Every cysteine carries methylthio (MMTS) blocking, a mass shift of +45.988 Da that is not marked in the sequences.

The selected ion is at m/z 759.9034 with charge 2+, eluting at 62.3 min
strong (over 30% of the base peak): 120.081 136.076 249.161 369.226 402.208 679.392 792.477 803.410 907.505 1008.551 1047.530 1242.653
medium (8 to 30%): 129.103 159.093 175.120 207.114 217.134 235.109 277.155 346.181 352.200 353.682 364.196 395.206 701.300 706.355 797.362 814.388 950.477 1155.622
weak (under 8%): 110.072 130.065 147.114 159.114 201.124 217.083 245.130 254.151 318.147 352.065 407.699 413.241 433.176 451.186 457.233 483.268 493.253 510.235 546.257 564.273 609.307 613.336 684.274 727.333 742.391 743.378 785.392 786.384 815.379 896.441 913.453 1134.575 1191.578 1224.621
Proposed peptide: YISFTDLPVNPPR
Match probability: 99%
Chemical formula: C71H107N17O20 | Theoretical neutral mass: 1517.7878 Da | Intensity explained: 60% | Bonds covered: 9 of 12 | From protein: UPF0674 endoplasmic reticulum membrane protein YNR021W (YNR021W, P53723) | Protein's organism: Saccharomyces cerevisiae
Labelled peaks: 175.12: y1+; 369.23: y3+; 483.27: y4+; 679.39: y6+; 792.48: y7+; 907.51: y8+; 1008.55: y9+; 1155.62: y10+; 1242.65: y11+; 277.16: b2+; 727.33: b6+; 352.20: y3-NH3+; 346.18: b3-H2O+; 249.16: a2+; 201.12: int IS; 207.11: int SF-CO; 217.08: int TD; 235.11: int SF; 451.19: int SFTD; 120.08: Imm-F; 136.08: Imm-Y

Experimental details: organism=Saccharomyces cerevisiae. Sample details: material: mitochondria; method: Orbitrap Exploris 480, DDA positive mode. Digest: trypsin.